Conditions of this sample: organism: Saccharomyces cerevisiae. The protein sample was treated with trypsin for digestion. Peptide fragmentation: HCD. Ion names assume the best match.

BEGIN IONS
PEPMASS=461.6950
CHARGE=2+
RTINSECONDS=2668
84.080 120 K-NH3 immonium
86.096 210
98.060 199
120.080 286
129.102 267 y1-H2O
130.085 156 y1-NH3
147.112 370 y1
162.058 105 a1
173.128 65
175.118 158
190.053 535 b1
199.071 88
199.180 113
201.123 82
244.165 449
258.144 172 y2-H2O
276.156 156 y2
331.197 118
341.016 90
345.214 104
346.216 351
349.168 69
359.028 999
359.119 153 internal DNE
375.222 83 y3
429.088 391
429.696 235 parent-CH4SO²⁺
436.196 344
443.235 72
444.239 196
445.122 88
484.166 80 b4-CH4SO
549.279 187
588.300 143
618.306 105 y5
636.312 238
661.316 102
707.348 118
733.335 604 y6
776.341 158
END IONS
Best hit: [+42.0106]-M[+15.9949]DNEVEK
Probability correct: 0.99
Modified residues: acetylation on the N-terminus and oxidation on M1
Molecular formula: C36H59N9O17S
Monoisotopic mass: 921.3750 Da
Precursor error: +0.5 ppm
Bonds covered: 5 of 6
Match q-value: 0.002